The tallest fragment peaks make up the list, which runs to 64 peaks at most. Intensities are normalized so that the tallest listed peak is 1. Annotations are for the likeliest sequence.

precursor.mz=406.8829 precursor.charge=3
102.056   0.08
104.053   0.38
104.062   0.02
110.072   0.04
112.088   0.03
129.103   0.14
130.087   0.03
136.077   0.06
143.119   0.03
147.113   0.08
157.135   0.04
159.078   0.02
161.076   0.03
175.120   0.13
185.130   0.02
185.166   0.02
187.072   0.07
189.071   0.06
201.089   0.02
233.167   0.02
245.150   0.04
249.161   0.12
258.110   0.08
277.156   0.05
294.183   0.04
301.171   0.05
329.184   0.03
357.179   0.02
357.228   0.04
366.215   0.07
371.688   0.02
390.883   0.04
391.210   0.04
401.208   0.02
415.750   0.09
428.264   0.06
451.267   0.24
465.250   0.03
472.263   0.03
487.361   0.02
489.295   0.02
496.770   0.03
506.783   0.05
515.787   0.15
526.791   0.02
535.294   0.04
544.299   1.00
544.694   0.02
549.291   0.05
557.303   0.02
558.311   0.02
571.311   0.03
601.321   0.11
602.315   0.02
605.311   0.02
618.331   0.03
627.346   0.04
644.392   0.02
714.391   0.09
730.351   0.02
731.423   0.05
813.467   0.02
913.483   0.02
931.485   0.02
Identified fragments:
175.120 → y1 +R
489.295 → y4 +SAR
245.150 → y4++
618.331 → y5 +E
731.423 → y6 +L
366.215 → y6++
415.750 → y7++ +V
451.267 → y8++ +A
515.787 → y9++ +E
544.299 → y10++ +G
189.071 → b2 +MG
730.351 → b7
472.263 → y4-NH3
714.391 → y6-NH3
813.467 → y7-NH3
506.783 → y9-H2O++
535.294 → y10-H2O++
161.076 → a2
401.208 → prec-NH3+++
159.078 → int. SA
187.072 → int. GE
201.089 → int. EA
258.110 → int. GEA
357.179 → int. GEAV
102.056 → immonium E
104.053 → immonium M
112.088 → immonium R-NH3
Rank 1: MGEAVLESARR
Chance of being right: 99%
Mods: none; Precursor mass error: +6.7 ppm; Explained intensity: 66%; Species: Acididesulfobacillus acetoxydans; Neutral mass: 1217.627 Da

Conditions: Sample species: Acididesulfobacillus acetoxydans. Conditions of this sample: strain: DSM 29876; material: cells; medium: anoxic basal medium with glycerol and yeast extract; time: mid-exponential phase; treatment: sulfate as electron acceptor (20 mM sulfate). The sample was digested using trypsin. Recorded with HCD fragmentation (instrument: Orbitrap Exploris 480).